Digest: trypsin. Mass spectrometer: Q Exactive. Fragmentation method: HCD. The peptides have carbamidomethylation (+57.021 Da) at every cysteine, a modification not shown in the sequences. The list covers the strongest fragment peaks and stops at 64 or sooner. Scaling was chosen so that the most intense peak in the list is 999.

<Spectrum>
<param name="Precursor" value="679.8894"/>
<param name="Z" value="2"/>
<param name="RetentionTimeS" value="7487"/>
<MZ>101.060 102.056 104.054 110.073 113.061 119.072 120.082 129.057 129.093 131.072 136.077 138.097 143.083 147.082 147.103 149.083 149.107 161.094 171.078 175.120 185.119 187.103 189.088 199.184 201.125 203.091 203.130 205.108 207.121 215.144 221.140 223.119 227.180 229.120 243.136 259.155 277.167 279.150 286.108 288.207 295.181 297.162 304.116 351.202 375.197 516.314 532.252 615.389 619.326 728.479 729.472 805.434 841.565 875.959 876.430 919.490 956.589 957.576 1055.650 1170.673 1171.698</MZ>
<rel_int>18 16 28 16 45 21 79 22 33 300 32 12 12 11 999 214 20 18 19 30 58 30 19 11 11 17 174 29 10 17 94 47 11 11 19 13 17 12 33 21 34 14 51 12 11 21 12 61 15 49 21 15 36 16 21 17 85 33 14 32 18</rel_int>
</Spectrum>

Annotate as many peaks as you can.
102.056 (imm. E), 161.094 (a2), 171.078 (b2-H2O), 175.120 (y1), 189.088 (b2), 286.108 (b3-H2O), 288.207 (y2), 304.116 (b3), 516.314 (y4), 615.389 (y5), 728.479 (y6), 841.565 (y7), 956.589 (y8), 1055.650 (y9), 1170.673 (y10)

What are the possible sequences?
STDVDLIVEVLR
Confidence: 0.99
Runners-up: none

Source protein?
La-related protein 4B (LARP4B, Q92615), residues 204 to 215.